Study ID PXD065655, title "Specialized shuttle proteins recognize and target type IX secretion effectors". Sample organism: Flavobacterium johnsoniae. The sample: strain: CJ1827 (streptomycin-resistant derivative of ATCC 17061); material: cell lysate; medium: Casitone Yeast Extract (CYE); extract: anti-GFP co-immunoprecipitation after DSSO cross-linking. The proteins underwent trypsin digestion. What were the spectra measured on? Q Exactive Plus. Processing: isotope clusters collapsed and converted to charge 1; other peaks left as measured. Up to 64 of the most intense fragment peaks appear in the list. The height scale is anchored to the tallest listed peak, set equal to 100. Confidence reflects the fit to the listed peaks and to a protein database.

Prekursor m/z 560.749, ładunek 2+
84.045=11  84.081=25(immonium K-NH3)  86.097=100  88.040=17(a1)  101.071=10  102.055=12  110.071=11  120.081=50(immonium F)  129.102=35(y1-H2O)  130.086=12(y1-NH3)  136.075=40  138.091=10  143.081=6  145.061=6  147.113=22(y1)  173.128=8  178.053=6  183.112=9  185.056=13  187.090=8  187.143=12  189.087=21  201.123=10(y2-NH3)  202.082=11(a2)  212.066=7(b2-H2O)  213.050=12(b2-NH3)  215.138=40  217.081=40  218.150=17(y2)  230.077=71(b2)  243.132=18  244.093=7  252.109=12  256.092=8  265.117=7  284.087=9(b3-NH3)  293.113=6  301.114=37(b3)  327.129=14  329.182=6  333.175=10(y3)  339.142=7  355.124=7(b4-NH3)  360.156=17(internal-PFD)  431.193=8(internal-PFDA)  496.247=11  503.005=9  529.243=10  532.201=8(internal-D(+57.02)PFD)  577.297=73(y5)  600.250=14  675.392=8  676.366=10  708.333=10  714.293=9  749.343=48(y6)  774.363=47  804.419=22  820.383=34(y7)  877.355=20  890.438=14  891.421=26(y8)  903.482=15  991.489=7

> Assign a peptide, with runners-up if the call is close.
- DNAAD(+57.02)PFDAK: 0.90

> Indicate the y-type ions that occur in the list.
y1, y2, y3, y5, y6, y7 and y8.

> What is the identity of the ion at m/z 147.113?
mz=147.113; ion=y1; description=the last residue (K), charge 1+

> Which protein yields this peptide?
Ankyrin (Fjoh_4067, A5FCJ6), residues 377 to 386.

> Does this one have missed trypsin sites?
Missed cleavages: none.